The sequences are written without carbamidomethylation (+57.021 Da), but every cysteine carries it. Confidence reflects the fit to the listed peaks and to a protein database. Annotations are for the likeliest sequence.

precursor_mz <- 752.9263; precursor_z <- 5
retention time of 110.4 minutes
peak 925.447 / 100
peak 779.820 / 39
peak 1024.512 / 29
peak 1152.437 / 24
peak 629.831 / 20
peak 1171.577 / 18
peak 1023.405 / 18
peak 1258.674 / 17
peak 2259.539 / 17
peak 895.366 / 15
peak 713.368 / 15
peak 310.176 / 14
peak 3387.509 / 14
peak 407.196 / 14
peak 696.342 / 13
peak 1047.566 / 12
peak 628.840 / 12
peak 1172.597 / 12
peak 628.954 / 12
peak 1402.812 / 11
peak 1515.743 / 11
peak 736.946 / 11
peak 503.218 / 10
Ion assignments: 310.176 (y2); 713.368 (y5); 925.447 (y7); 1024.512 (y8); 1171.577 (y9); 1023.405 (b8); 1152.437 (b9); 779.820 (b12^2+); 696.342 (y5-NH3); 407.196 (internal KYD)
Possible sequences:
  YVDHDTYEEKYDPHWECNAHFVPDQQFYK 90%
Modifications: only the fixed ones; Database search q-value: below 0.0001; Taxon: Leishmania tarentolae

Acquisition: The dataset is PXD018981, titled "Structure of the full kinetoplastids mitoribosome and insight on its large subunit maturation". Species in the dataset: Leishmania tarentolae and Trypanosoma cruzi cruzi. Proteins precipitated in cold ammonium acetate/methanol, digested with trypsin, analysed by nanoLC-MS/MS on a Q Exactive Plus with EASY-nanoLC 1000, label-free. The digest was prepared with trypsin.